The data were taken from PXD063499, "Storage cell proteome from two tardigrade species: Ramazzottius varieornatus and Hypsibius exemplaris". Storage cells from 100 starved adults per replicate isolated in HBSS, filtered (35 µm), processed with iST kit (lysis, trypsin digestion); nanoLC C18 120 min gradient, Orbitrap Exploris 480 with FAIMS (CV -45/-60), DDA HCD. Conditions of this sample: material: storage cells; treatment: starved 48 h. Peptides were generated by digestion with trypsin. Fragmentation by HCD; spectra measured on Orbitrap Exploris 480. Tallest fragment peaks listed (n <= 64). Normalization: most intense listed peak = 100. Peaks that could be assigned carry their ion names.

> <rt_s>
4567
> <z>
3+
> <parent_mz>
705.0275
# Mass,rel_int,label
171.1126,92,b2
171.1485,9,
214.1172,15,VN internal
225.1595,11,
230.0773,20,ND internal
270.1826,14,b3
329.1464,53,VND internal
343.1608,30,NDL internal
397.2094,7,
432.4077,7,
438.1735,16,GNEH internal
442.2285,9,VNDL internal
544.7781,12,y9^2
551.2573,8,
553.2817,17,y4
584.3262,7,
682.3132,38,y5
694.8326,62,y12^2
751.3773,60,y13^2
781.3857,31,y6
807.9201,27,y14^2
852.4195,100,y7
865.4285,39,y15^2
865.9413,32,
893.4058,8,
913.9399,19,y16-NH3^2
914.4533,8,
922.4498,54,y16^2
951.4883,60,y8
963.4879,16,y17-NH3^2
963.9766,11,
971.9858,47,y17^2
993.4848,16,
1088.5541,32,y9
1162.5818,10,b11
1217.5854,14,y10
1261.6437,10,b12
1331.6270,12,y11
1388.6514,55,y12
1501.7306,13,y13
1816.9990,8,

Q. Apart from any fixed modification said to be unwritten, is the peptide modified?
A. No, none to report.

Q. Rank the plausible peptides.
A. AVVNDLIGNEHVAVESYRQ - confident, 99%

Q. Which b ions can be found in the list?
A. b2, b3, b11 and b12.